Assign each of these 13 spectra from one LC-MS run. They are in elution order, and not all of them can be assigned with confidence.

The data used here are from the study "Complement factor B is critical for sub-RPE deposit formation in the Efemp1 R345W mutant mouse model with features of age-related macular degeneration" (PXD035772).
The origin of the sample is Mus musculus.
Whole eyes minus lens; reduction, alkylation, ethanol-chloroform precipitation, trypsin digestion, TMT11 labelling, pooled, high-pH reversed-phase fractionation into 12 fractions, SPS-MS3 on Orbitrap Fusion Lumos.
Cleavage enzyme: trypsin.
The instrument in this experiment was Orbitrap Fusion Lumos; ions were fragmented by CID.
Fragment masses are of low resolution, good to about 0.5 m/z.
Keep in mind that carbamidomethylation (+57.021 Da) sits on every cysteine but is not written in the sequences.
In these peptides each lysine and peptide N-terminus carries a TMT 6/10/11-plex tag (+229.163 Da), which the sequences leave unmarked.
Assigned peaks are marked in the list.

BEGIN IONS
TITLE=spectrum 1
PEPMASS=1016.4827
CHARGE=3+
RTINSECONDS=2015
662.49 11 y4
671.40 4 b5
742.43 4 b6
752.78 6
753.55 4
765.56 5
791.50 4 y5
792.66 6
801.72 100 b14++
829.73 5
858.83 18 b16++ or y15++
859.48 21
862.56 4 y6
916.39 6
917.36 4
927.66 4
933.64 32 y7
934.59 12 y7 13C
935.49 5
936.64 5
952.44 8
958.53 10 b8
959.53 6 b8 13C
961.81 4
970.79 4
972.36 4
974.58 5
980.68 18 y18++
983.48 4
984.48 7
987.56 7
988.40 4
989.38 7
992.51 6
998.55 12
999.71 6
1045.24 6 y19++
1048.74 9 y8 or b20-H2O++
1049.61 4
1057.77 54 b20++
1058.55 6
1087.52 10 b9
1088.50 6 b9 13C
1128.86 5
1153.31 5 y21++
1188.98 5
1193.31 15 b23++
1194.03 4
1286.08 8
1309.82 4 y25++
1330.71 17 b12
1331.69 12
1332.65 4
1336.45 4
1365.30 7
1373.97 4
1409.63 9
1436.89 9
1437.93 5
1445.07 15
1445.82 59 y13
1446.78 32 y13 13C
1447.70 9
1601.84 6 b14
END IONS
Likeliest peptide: AQGGQASEEGADRN(deam)GGPGEDAAEGQTK picked at isotope +1
P(correct): 90%
Protein match: Cell growth-regulating nucleolar protein (Lyar, Q08288)
Species: Mus musculus
Residues the ladder does not order: A1-Q2, G3-Q5, S7-E8, G10-D12, R13-N14, G15-D20, G24-K27

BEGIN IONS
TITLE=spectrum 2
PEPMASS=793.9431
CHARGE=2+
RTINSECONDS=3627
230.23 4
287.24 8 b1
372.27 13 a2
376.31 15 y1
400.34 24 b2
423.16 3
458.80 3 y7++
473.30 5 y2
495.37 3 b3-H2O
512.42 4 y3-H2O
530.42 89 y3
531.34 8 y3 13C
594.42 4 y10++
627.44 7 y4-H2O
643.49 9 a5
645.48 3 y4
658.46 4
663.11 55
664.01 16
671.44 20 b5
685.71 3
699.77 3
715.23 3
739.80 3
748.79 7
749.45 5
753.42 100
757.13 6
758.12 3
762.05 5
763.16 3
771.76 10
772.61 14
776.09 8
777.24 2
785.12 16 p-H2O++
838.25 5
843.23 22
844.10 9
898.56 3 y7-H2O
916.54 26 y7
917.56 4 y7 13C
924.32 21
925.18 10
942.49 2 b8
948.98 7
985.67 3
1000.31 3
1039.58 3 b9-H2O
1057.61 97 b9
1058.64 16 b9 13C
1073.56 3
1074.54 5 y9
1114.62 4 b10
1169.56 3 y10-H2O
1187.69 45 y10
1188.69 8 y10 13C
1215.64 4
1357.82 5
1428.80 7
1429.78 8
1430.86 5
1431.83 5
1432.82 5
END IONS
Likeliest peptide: GLP(ox)GTP(ox)GTDGPK
P(correct): 75%

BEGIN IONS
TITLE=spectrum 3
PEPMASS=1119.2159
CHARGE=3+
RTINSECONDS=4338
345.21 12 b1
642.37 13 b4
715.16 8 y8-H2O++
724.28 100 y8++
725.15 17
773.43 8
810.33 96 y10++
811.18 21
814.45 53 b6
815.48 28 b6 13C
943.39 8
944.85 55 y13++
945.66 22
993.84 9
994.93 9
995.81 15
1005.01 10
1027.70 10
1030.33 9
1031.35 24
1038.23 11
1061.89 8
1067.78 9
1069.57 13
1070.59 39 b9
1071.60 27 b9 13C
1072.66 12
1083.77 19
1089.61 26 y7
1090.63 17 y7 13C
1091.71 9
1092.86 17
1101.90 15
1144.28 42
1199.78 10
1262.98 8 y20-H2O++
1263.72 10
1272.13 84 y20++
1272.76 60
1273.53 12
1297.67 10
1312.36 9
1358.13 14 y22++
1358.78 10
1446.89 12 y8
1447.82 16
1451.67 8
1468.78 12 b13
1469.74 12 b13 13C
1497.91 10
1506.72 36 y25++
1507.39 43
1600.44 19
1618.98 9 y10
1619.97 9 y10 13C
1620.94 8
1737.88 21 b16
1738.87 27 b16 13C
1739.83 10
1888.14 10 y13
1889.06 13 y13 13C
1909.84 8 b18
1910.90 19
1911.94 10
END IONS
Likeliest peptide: DPAEGN(deam)GAQPEATPGDGDKPEETQEK
P(correct): 50%

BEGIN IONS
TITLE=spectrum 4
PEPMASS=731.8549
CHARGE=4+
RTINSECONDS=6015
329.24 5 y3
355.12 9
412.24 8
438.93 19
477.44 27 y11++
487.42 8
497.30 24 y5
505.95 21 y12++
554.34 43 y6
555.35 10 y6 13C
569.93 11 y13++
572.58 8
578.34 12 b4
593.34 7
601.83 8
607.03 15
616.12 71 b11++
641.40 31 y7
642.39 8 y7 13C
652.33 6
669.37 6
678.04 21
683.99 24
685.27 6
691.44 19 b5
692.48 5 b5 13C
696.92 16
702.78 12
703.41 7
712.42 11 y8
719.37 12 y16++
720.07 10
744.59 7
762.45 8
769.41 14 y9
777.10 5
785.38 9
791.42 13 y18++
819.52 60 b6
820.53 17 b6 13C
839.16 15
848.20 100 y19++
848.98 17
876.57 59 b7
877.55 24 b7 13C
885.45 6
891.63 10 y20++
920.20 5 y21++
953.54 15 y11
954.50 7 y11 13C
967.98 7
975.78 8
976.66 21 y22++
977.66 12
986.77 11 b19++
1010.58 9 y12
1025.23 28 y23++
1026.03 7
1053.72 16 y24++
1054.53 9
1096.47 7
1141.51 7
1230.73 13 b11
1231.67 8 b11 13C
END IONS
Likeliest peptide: GFSGLQGPP(ox)GSP(ox)GSP(ox)GEQGPSGASGPAGPR
P(correct): 70%

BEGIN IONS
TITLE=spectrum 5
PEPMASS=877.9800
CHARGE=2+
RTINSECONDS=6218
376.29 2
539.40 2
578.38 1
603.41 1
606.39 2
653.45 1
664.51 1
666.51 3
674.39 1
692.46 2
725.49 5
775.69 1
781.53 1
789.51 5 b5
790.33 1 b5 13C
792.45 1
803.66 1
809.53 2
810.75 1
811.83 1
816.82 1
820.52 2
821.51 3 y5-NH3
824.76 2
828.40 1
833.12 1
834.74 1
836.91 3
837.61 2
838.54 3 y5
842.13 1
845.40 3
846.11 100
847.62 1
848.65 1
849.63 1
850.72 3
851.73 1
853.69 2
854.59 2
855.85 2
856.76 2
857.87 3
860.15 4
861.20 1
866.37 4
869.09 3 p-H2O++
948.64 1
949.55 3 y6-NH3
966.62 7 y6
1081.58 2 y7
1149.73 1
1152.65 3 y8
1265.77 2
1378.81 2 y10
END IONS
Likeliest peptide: M(ox)LLADQGQSW(kyn)K
P(correct): 85%
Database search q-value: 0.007
Residues the ladder does not order: G7-K11

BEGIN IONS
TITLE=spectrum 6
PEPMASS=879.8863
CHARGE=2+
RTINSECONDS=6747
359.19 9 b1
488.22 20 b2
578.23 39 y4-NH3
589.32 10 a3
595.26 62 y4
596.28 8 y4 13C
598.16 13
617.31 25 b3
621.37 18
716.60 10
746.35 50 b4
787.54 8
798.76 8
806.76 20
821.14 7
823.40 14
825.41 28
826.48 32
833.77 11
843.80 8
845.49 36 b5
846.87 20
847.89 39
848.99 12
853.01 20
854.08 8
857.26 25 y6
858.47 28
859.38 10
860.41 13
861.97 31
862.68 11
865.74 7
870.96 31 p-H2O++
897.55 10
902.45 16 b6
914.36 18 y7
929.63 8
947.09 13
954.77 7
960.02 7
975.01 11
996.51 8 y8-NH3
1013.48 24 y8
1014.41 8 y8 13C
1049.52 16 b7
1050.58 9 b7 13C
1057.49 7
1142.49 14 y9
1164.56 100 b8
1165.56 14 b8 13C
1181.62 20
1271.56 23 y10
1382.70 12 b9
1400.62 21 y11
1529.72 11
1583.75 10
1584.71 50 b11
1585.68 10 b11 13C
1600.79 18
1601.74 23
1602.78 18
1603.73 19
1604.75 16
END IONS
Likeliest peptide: EEEEVGFDW(diox)SDR
P(correct): 90%
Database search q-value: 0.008
Protein match: Plectin (Plec, Q9QXS1)
Species: Mus musculus
Residues the ladder does not order: S10-D11

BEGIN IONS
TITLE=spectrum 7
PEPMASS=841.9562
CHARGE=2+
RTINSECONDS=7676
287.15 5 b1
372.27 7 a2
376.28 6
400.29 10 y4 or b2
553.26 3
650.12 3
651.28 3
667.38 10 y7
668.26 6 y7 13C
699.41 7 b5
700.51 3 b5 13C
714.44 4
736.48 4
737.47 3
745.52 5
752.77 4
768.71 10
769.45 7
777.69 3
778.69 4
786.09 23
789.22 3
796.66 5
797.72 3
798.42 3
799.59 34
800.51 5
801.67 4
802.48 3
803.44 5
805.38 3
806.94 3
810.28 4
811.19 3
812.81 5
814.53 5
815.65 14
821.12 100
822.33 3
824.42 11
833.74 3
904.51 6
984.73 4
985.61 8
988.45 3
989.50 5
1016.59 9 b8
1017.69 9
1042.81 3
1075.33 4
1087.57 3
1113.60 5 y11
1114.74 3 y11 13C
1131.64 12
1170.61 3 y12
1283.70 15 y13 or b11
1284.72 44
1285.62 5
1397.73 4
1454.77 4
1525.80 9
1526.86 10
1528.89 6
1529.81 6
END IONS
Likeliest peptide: GLP(ox)GEFGLP(ox)GPAGPR
P(correct): 20%
Not ruled out: GLP(ox)GEFGLPGPAGP(ox)R [10%]
The fragments leave the site open.

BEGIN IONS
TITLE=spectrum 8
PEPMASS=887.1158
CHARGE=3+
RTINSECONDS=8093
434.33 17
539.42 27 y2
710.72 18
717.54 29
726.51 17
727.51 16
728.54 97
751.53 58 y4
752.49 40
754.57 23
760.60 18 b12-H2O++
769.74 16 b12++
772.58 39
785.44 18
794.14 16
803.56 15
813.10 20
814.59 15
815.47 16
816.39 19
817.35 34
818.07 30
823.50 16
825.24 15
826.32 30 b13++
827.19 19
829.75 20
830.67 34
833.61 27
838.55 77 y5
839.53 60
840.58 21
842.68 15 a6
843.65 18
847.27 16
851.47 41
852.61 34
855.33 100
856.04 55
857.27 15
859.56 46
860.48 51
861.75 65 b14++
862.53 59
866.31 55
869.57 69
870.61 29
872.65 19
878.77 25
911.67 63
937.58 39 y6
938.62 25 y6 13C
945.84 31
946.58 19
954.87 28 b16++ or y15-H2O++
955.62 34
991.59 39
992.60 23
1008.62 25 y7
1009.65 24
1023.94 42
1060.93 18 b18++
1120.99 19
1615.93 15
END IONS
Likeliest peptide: TVFVGHTGDCM(ox)SLAVSPDYK picked at isotope +1
P(correct): 85%
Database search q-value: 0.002
Protein match: Guanine nucleotide-binding protein G(I)/G(S)/G(T) subunit beta-3 (Gnb3, Q61011)
Species: Mus musculus
Residues the ladder does not order: T1-S12, P17-D18, Y19-K20

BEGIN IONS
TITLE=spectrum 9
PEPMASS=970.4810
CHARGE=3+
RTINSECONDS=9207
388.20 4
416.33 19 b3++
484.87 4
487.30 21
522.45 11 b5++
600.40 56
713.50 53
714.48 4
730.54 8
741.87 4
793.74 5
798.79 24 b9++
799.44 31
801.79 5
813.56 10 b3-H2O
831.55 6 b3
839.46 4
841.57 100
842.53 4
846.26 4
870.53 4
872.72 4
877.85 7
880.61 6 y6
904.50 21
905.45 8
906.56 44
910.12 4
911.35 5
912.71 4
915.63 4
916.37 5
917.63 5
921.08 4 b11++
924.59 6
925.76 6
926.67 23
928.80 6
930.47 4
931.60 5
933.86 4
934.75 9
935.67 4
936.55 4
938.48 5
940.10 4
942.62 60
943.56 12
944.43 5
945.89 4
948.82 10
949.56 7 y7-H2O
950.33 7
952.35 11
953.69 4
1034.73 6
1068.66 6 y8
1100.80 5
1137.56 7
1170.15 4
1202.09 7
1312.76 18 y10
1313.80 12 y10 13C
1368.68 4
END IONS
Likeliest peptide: EKDPDMFCDPFTSSTTTNK picked at isotope +1
P(correct): 60%

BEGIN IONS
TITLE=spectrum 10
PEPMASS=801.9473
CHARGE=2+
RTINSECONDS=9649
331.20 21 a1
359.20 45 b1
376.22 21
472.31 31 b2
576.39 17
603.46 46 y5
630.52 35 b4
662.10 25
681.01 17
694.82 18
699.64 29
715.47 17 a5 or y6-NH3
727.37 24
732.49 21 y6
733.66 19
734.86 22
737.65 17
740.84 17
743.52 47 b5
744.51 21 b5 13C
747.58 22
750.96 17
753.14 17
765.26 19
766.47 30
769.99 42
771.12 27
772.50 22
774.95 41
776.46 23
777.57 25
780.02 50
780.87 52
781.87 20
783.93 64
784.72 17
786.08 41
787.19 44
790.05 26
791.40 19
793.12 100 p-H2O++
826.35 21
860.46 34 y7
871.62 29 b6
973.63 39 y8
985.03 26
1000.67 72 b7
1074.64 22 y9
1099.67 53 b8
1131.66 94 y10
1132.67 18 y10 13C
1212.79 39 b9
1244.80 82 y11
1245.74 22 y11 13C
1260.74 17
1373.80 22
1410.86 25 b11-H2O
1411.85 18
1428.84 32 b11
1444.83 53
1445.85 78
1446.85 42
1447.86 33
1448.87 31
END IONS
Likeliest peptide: ELGTIQQ(deam)VISER
P(correct): 99%
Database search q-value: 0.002
Protein match: Collagen alpha-3(VI) chain (Col6a3, E9PWQ3)
Species: Mus musculus
Residues the ladder does not order: S10-E11

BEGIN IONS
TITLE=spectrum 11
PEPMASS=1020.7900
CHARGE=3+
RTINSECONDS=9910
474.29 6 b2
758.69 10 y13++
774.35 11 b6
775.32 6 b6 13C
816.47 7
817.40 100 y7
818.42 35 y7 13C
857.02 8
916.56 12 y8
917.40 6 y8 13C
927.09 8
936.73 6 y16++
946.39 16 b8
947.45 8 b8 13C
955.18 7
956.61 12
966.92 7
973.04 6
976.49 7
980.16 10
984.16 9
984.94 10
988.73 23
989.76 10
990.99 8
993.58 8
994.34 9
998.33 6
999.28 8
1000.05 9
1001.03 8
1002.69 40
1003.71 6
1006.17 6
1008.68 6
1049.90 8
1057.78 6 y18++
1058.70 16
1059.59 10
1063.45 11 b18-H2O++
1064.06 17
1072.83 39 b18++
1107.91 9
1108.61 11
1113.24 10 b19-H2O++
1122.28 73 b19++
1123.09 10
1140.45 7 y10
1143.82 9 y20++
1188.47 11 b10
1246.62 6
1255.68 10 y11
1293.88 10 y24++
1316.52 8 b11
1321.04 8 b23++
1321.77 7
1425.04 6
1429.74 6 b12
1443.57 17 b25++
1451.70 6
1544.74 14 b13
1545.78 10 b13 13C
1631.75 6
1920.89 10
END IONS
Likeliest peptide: EDGAGDGDLEQIDFIDSHVPGEDEDR picked at isotope +1
P(correct): 99%
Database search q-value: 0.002
Residues the ladder does not order: E1-D2, G3-D6, G7-D8, L9-E10, F14-I15, S17-H18, P20-D23, E24-D25

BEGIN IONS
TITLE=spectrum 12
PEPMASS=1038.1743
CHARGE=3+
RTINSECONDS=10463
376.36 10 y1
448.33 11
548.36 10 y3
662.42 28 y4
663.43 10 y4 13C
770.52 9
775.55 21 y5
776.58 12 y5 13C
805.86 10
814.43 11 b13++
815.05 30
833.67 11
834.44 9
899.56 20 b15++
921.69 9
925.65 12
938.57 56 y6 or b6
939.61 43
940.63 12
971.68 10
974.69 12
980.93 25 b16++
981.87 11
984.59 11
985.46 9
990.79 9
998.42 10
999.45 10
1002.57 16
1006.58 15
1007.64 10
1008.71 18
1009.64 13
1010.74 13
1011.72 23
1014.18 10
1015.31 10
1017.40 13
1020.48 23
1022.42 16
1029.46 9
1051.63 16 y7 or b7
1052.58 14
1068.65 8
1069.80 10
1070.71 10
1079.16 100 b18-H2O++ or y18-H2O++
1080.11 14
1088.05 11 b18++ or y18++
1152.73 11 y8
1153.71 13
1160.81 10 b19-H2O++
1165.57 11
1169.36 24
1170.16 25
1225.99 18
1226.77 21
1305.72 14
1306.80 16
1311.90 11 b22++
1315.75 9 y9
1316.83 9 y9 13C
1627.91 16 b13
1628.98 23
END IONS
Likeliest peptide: DCSQAM(ox)LN(deam)GDTTSGLYTIYINGDK
P(correct): 45%
Not ruled out: DCSQAM(ox)LNGDTTSGLYTIYINGDK picked at isotope +1 [30%]; DCSQ(deam)AM(ox)LNGDTTSGLYTIYINGDK [5%]; DCSQAM(ox)LNGDTTSGLYTIYIN(deam)GDK [5%]
Either deamidation, or the instrument picked a heavier isotope.
Protein match: Tenascin (Tnc, Q80YX1)
Species: Mus musculus

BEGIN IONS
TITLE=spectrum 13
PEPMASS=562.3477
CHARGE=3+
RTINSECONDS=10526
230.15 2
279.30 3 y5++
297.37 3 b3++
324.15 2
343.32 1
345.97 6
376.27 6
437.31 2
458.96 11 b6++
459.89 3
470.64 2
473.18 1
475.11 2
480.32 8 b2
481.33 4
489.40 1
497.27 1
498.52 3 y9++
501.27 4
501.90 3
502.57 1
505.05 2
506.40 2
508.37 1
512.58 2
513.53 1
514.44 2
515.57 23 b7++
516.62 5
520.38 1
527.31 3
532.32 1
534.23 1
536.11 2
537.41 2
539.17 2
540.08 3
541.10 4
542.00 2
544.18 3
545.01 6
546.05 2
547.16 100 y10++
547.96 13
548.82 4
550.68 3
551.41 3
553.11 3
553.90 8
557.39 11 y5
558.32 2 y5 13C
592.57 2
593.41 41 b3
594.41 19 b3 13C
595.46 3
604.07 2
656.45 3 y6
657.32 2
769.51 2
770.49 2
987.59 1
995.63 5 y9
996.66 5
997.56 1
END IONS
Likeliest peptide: LHLPPEIVPATLR
P(correct): 99%
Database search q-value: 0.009
Residues the ladder does not order: L1-H2, P5-E6, P9-R13